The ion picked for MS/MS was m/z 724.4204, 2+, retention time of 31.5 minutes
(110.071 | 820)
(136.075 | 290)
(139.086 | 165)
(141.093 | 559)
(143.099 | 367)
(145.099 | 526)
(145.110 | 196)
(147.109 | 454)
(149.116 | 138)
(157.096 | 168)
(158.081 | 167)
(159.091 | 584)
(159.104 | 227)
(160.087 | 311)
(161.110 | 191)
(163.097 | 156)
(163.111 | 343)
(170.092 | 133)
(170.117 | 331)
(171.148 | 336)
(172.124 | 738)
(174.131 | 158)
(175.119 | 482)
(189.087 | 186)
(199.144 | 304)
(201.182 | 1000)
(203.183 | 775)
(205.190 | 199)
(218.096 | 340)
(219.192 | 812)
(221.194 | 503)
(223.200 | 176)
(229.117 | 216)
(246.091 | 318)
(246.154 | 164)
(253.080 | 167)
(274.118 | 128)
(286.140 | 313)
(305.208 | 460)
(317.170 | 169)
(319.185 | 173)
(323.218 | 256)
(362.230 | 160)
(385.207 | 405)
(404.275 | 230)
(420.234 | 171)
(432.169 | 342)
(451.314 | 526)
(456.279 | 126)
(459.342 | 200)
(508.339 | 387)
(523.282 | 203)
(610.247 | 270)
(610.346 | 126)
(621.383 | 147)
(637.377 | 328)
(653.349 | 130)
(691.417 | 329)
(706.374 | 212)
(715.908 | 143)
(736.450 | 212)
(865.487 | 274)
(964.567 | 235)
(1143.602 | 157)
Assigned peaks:
171.148	a2
199.144	b2
385.207	b4
451.314	y1
508.339	y2
637.377	y3
715.908	precursor-NH3++
736.450	y4
865.487	y5
964.567	y6
Top candidate: VVEGVVEVEGK[iTRAQ8plex]
Confidence: 99%
Lower-ranked matches: none
Calculated monoisotopic mass: 1446.8237 Da | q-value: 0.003 | Taxon: Penaeus vannamei | Neutral mass: 1446.826 Da | Stretches of unproven order: E3-G4

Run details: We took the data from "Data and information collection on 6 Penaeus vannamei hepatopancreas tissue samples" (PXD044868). Species: Penaeus vannamei. Recorded for this sample: material: hepatopancreas; treatment: white spot syndrome virus infection; time: 12 h post infection. Digestion enzyme: trypsin. MS instrument: Q Exactive HF.